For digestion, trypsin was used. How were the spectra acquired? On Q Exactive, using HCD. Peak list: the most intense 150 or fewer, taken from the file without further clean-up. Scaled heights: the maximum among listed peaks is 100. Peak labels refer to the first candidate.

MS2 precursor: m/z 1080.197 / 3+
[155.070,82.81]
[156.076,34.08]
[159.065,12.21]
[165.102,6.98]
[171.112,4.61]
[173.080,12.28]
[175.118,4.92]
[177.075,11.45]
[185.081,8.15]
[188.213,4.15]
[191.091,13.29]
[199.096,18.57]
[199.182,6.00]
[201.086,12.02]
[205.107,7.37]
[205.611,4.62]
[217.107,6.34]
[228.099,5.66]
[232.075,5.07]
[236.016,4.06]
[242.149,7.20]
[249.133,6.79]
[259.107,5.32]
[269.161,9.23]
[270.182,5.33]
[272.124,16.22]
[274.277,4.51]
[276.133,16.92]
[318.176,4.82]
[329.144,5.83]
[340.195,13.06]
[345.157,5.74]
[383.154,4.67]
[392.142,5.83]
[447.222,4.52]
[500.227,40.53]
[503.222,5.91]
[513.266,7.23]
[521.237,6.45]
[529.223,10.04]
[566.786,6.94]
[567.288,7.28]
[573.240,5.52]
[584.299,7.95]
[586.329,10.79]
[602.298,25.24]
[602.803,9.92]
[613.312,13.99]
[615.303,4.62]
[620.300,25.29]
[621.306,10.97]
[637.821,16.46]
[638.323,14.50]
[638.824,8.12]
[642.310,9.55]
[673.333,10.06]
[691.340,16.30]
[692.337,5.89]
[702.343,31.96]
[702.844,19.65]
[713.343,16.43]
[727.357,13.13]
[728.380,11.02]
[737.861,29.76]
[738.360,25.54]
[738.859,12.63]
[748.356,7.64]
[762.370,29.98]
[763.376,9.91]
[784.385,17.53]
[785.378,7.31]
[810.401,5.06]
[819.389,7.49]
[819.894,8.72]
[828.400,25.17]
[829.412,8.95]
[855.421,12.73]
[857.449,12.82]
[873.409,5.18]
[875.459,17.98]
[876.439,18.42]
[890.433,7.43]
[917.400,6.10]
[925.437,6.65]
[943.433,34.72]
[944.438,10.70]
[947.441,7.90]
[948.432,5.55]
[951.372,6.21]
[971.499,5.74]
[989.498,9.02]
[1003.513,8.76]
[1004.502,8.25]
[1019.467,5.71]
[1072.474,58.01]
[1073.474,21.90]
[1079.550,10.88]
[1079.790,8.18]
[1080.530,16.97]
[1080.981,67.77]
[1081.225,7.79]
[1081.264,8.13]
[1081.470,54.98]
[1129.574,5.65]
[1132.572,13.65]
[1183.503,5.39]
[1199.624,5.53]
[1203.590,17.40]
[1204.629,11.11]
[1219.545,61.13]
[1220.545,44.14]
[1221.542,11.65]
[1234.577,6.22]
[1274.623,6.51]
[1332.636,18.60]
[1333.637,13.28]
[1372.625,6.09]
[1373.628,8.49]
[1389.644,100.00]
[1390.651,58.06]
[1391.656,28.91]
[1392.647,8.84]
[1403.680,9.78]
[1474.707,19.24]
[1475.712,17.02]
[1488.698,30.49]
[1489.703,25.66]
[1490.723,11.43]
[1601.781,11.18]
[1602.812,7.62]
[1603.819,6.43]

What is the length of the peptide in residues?
30 amino acid residues.

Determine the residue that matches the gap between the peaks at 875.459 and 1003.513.
The step is 128.054; glutamine (Q) has residue mass 128.059 and matches it.

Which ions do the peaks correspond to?
y1+ at 156.076, y2+ at 269.161, y3+ at 340.195, y4+ at 500.227, y5+ at 613.312, y6+ at 727.357, y7+ at 828.400, y8+ at 943.433, y9+ at 1072.474, y10+ at 1219.545, y11+ at 1332.636, y12+ at 1389.644, y13+ at 1488.698, y14+ at 1601.781, b2+ at 276.133, b5+ at 521.237, b6+ at 620.300, b7+ at 691.340, b8+ at 762.370, b9+ at 875.459, b10+ at 1003.513, b11+ at 1132.572, b12+ at 1203.590, b13+ at 1274.623, b14+ at 1403.680, b15+ at 1474.707, y7-H2O+ at 810.401, y8-H2O+ at 925.437, y12-NH3+ at 1372.625, b2-NH3+ at 259.107, b3-H2O+ at 345.157, b5-H2O+ at 503.222, b6-H2O+ at 602.298, b7-H2O+ at 673.333, b9-H2O+ at 857.449, int. AV at 171.112, int. EA at 201.086, int. C[Carbamidomethyl]A at 232.075, int. LQ at 242.149, int. LVG at 270.182, int. EAA at 272.124, int. QEA at 329.144, int. FED at 392.142, int. GLFE at 447.222, b6+ M+1 at 621.306, b8+ M+1 at 763.376, y8+ M+1 at 944.438, y9+ M+1 at 1073.474, y10+ M+1 at 1220.545, y10+ M+2 at 1221.542, y11+ M+1 at 1333.637, y12-NH3+ M+1 at 1373.628, y12+ M+1 at 1390.651, y12+ M+2 at 1391.656, b15+ M+1 at 1475.712, y13+ M+1 at 1489.703

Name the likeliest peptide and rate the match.
  FQSSAVAALQEAAEAYLVGLFEDTNLC[Carbamidomethyl]AIH (99%)

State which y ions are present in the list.
y1, y2, y3, y4, y5, y6, y7, y8, y9, y10, y11, y12, y13 and y14.

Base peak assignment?
m/z 1389.644 = y12+; the last 12 residues (GLFEDTNLCAIH), charge 1+.